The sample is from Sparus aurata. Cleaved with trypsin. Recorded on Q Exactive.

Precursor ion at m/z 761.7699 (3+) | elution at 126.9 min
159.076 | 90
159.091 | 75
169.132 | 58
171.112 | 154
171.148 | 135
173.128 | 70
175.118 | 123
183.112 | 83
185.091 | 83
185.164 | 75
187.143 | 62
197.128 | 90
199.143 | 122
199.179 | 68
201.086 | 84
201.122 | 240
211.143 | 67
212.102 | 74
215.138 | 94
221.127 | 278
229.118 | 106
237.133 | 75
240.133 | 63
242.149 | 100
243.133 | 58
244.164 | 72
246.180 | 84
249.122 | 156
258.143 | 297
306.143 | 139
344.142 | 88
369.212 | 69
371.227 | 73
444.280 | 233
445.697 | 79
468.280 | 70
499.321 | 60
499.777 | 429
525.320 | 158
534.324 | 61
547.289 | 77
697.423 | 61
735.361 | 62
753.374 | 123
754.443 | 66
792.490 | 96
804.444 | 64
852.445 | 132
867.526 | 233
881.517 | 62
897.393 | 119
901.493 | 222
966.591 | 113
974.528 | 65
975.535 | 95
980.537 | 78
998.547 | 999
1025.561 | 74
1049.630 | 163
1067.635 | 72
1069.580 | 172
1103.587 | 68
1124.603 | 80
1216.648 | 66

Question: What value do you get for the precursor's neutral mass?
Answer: 2282.288 Da; that is (m/z − 1.00728) times 3.

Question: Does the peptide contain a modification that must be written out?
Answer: No.

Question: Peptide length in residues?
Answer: 22 amino acid residues.

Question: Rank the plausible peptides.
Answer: TGVLKPGTLVTFAPPNLTTEVK (prob. 99%)

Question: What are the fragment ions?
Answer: 159.08 is b2, 173.13 is int(VT-CO), 183.11 is int(VT-H2O), 187.14 is int(TL-CO), 197.13 is int(TL-H2O), 201.12 is int(VT), 212.10 is int(PN), 215.14 is int(TL), 221.13 is int(TF-CO), 229.12 is int(EV), 240.13 is b3-H2O, 246.18 is y2, 249.12 is int(TF), 258.14 is b3, 369.21 is b8-NH3^2, 371.23 is b4, 468.28 is int(PGTLV), 499.32 is b5, 499.78 is y9^2, 525.32 is b11-H2O^2, 534.32 is b11^2, 754.44 is b8, 804.44 is y7, 867.53 is b9, 901.49 is y8, 966.59 is b10, 980.54 is y9-H2O, 998.55 is y9, 1049.63 is b11-H2O, 1067.64 is b11, 1069.58 is y10, 1216.65 is y11

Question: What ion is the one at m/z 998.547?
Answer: The peak at m/z 998.547 is y9: the last 9 residues (PPNLTTEVK), charge 1+.

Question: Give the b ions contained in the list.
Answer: b2, b3, b4, b5, b8, b9, b10 and b11.

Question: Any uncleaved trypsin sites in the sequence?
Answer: Zero.